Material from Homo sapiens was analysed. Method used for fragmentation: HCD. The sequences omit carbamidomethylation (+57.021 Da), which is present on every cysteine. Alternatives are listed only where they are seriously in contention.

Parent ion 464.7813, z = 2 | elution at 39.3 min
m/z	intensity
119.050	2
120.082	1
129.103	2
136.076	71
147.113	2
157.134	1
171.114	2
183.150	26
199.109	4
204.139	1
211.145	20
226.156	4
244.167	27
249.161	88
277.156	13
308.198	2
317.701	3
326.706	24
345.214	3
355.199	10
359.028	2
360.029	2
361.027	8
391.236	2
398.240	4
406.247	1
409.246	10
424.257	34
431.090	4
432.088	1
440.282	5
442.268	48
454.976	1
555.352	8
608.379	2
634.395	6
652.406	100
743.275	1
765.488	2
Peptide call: YLPLPTPK
Reliability: 99%
Matched intensity: 91%
Bond coverage: 7 of 7
Protein match: Heat shock 70 kDa protein 13 (HSPA13, P48723)
Location: 25-32
Protein's organism: Homo sapiens
Observed mass: 927.548 Da
Order not fixed by the main ion series: none
Interpreted peaks: y1-H2O at 129.103, Imm-Y at 136.076, y1 at 147.113, int. PT-CO at 171.114, int. LP-CO at 183.150, int. PT at 199.109, int. LP at 211.145, y2-H2O at 226.156, y2 at 244.167, a2 at 249.161, b2 at 277.156, int. PLP at 308.198, y6-H2O++ at 317.701, y6++ at 326.706, y3 at 345.214, int. PLPT at 409.246, y4-H2O at 424.257, y4 at 442.268, y5 at 555.352, y6-H2O at 634.395, y6 at 652.406, y7 at 765.488